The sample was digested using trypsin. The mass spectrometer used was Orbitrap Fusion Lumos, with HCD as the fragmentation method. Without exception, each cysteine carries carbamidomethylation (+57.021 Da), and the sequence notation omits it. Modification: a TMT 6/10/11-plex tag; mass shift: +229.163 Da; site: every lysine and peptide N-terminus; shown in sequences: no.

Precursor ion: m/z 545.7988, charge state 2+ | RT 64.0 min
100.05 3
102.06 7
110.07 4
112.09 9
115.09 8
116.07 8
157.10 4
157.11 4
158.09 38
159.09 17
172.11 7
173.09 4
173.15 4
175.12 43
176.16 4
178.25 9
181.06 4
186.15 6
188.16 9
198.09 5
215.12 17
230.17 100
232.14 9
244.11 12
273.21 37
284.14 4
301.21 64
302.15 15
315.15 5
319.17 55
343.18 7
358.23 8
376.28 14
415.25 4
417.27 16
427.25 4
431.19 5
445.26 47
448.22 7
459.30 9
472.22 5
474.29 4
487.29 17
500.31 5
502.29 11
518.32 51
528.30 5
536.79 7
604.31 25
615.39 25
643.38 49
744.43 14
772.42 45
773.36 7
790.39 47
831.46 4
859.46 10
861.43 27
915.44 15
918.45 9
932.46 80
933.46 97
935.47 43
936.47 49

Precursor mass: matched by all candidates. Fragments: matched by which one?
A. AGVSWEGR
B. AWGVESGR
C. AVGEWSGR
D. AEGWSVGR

B; AWGVESGR. b and y ions that find a matching peak: 6 for A, 11 for B, 7 for C and 6 for D.

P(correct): 99%
Assignments: 102.06 -> immonium E, 112.09 -> immonium R-NH3, 157.10 -> internal GV, 157.11 -> y1-H2O, 158.09 -> y1-NH3, 159.09 -> immonium W, 175.12 -> y1, 215.12 -> y2-NH3, 230.17 -> cleaved tag, 232.14 -> y2, 244.11 -> internal WG, 273.21 -> a1, 301.21 -> b1, 302.15 -> y3-NH3, 319.17 -> y3, 343.18 -> internal WGV, 431.19 -> y4-NH3, 448.22 -> y4, 459.30 -> a2, 472.22 -> internal WGVE, 487.29 -> b2, 536.79 -> p-H2O++, 604.31 -> y6, 615.39 -> a4, 643.38 -> b4, 744.43 -> a5, 772.42 -> b5, 773.36 -> y7-NH3, 790.39 -> y7, 831.46 -> a6, 859.46 -> b6